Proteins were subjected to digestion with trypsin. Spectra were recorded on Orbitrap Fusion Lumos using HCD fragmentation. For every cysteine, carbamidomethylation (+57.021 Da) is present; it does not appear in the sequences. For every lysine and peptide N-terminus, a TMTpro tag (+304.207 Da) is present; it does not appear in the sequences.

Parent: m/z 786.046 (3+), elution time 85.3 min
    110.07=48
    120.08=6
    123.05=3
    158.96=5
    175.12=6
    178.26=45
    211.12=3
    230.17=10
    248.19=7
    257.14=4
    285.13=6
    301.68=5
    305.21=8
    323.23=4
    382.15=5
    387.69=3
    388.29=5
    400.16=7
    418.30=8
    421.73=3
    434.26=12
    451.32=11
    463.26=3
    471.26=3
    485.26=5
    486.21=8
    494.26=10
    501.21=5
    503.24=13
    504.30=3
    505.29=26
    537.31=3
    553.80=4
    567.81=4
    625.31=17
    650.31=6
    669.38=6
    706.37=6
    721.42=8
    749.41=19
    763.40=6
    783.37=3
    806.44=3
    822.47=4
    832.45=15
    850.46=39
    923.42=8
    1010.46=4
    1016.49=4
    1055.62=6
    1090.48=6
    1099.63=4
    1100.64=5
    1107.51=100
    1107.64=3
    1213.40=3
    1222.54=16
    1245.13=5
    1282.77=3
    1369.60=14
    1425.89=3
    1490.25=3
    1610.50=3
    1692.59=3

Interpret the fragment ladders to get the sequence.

Given a precursor m/z of 786.046 and a charge of 3+, the neutral mass equals 2355.116 Da.

y ladder (C-terminus first), start = water + proton (19.018):
y1 175.12: +156.10 = R
y? 503.24: +328.12 = an unassigned stretch
y? 650.31: +147.07 = F
y? 763.40: +113.09 = L/I
y? 923.42: +160.02 = C(+57.02)
y? 1010.46: +87.04 = S
y? 1107.51: +97.05 = P
y? 1222.54: +115.03 = D
y? 1369.60: +147.06 = F
What is left from the last y ion to MH+: 986.52 = an unassigned stretch

b series, read from the N-terminus, starting from a proton (1.007):
b1 434.26: +433.25 = E with the terminal +304.21
b2 505.29: +71.03 = A
b4 749.41: +244.12 = a gap that may be F + P, or L/I + M (this step gives no order)
b5 850.46: +101.05 = T

b 850.46 plus y 1369.60 differs from the neutral mass plus two protons by 137.07 = H

The steps fix EA<gap 244.12>THFDPSCLF<gap 328.12>R, where a mass stands for residues that they leave open. Mass does not tell L from I, so L stands for either.

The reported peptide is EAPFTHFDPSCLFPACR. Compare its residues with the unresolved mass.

PF weighs 244.121, for the gap of 244.12.
PAC[+57.0215] weighs 328.121, for the gap of 328.12.
The peptide's calculated mass is 2355.110 Da.

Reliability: 99%
Marked peaks:
175.12: y1+
503.24: y4+
650.31: y5+
763.40: y6+
923.42: y7+
1010.46: y8+
1107.51: y9+
1222.54: y10+
1369.60: y11+
434.26: b1+
505.29: b2+
749.41: b4+
850.46: b5+
494.26: b6++
567.81: b7++
625.31: b8++
486.21: y4-NH3+
1090.48: y9-NH3+
832.45: b5-H2O+
485.26: b6-H2O++
721.42: a4+
822.47: a5+
257.14: int HF-CO
285.13: int HF
400.16: int HFD
501.21: int THFD
110.07: Imm-H
120.08: Imm-F
305.21: whole tag